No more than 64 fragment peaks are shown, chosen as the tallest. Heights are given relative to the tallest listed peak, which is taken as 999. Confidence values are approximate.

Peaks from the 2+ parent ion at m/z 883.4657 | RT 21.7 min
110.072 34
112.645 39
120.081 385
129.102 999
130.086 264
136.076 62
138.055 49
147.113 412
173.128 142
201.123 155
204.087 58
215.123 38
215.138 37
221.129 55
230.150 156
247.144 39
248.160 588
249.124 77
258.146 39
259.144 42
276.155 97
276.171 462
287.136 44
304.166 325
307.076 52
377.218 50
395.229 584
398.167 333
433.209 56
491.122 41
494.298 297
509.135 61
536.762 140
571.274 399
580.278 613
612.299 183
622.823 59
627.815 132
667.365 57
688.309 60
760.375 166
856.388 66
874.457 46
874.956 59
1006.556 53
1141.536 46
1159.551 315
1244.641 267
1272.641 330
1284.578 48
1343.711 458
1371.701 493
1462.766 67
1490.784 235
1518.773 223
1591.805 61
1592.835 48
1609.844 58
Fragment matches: 120.08 immonium F, 129.10 a1, 130.09 y1-NH3, 147.11 y1, 173.13 int. SI-CO, 201.12 int. SI, 221.13 int. FT-CO, 230.15 y2-H2O, 247.14 int. VF, 248.16 y2, 249.12 int. FT, 276.17 a2, 304.17 b2, 377.22 y3-H2O, 395.23 y3, 433.21 b3, 494.30 y4, 536.76 b9(2+), 571.27 b10-H2O(2+), 580.28 b10(2+), 627.82 b11-H2O(2+), 667.37 y12(2+), 760.38 b6, 874.46 precursor-H2O(2+), 874.96 precursor-NH3(2+), 1006.56 y9, 1141.54 b10-H2O, 1159.55 b10, 1244.64 a11, 1272.64 b11, 1343.71 a12, 1371.70 b12, 1462.77 y13, 1490.78 a13, 1518.77 b13, 1609.84 y14
Sequence: [Carbamidomethyl]-VFEGNRPTNSIVFTK, probability 85%
Theoretical neutral mass: 1764.9159 Da
Precursor error: +0.5 ppm
From protein: Glucose-6-phosphate isomerase (GPI, P06744)
Organism: Homo sapiens
Order taken from the database: G4-R6, P7-N9

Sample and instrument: Sample origin: Homo sapiens. Recorded for this sample: material: sputum. Proteolytic enzyme: trypsin. The mass spectrometer used for acquisition was Q Exactive HF.